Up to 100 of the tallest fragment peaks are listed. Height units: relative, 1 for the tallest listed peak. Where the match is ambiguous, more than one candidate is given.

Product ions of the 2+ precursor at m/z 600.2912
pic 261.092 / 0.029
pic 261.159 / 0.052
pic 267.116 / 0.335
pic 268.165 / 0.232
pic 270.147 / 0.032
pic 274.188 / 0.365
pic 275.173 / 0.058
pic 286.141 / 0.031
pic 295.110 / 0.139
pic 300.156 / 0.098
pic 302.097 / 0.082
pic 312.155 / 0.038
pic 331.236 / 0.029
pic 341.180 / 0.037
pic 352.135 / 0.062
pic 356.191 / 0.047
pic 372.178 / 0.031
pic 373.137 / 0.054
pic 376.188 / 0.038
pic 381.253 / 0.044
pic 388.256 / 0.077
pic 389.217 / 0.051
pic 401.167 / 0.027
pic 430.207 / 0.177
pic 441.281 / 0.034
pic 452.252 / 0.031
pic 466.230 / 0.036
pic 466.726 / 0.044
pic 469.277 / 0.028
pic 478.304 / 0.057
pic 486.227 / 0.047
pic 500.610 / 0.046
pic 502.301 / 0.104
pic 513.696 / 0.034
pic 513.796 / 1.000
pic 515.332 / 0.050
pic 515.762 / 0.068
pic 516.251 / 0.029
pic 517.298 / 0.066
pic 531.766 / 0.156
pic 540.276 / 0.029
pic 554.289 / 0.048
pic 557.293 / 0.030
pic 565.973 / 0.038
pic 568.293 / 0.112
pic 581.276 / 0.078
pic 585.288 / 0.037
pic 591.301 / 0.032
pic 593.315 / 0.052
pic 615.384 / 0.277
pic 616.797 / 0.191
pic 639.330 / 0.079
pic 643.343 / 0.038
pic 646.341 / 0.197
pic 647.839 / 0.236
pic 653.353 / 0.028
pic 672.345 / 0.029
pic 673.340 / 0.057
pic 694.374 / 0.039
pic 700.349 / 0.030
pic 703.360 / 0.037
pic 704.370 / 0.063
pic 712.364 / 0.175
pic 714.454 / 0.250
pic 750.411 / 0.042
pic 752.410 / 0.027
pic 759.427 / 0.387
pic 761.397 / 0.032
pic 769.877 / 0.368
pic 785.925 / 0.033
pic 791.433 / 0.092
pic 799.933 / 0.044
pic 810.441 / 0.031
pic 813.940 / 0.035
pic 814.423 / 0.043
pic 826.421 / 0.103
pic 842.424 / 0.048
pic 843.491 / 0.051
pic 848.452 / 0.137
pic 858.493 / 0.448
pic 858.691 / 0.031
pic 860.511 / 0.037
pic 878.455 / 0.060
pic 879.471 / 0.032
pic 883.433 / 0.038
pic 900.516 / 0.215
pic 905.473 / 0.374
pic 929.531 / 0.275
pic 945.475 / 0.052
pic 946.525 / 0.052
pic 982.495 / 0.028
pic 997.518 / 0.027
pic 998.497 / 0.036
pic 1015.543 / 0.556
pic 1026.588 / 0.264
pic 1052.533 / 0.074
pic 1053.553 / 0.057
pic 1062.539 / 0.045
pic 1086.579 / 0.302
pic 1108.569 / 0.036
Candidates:
* M[+15.9949]FGGPTDFLAK (confidence 90%)
Elemental formula: C55H82N12O16S
Monoisotopic mass: 1198.5692 Da
Precursor error: -1.2 ppm
Share of listed intensity explained: 14%
From protein: LarA-like N-terminal domain-containing protein (MXAN_1529, Q1DC42)
Protein positions: 272-282
Matched peaks: a2 = 267.116, b2 = 295.110, y3 = 331.236, b3 = 352.135, y4 = 478.304, prec-CH4SO(2+) = 568.293, y6 = 694.374, y7 = 791.433, y8 = 848.452, y9 = 905.473, y10 = 1052.533
Probable second peptide in the scan: IADGEVLLDVR (2+), giving y2 = 274.188, b3 = 300.156, y3 = 389.217, y4 = 502.301, b6 = 585.288, y5 = 615.384, y6 = 714.454, y7 = 843.491, y8 = 900.516, y9 = 1015.543, y10 = 1086.579

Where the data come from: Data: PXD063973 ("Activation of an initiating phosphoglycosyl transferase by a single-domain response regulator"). Sample: Myxococcus xanthus DK 1622. Recorded for this sample: strain: DK1622 background; material: cells. enzyme=trypsin. Instrument = Orbitrap Exploris 480; fragmentation = HCD.